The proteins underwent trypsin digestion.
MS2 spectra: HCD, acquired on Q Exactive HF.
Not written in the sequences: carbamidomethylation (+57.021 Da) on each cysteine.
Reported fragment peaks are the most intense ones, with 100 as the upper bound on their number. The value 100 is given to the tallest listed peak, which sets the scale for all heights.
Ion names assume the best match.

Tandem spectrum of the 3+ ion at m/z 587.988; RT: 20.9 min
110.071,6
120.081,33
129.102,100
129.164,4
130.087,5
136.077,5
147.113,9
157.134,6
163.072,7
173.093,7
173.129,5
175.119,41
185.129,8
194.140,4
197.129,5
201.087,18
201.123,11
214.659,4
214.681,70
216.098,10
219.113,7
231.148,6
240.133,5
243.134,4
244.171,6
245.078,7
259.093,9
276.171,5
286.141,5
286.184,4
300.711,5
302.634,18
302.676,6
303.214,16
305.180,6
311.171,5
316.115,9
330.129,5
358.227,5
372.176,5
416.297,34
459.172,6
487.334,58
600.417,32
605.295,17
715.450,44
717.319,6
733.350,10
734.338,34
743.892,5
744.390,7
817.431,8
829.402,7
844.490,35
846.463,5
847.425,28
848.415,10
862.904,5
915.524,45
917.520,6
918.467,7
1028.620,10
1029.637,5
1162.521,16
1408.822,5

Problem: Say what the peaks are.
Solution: y1 +R at 175.119, y2 +K at 303.214, y3 +L at 416.297, y4 +A at 487.334, y4++ at 244.171, y5 +L at 600.417, y5++ at 300.711, y6 +D at 715.450, y6++ at 358.227, y7 +E at 844.490, y8 +A at 915.524, y9 +L at 1028.620, y13++ at 743.892, y14++ +F at 817.431, b2 +KF at 276.171, b5 +AEE at 605.295, b6 +Q(deam) at 734.338, b7 +L at 847.425, b8 +A at 918.467, b10 +ED at 1162.521, y2-NH3 at 286.184, b6-NH3 at 717.319, b7-H2O at 829.402, internal LA-CO at 157.134, internal AE-CO at 173.093, internal LA at 185.129, internal AE at 201.087, internal FA at 219.113, internal Q(deam)L at 243.134, internal ED at 245.078, internal EE at 259.093, internal AED at 316.115, internal AEE at 330.129, internal EQ(deam)L at 372.176, internal AEEQ(deam) at 459.172, immonium F at 120.081, y13++ isotope at 744.390

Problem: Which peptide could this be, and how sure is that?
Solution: KFAEEQ(deam)LAEDLALKR
Estimated confidence: confident
Runners-up: none in contention

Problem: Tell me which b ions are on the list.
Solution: b2, b5, b6, b7, b8 and b10.

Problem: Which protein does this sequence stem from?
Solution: V-type proton ATPase subunit D (LOC100824871, I1J2G8), residues 233 to 247.

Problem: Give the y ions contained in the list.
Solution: y1, y2, y3, y4, y5, y6, y7, y8, y9, y13 and y14.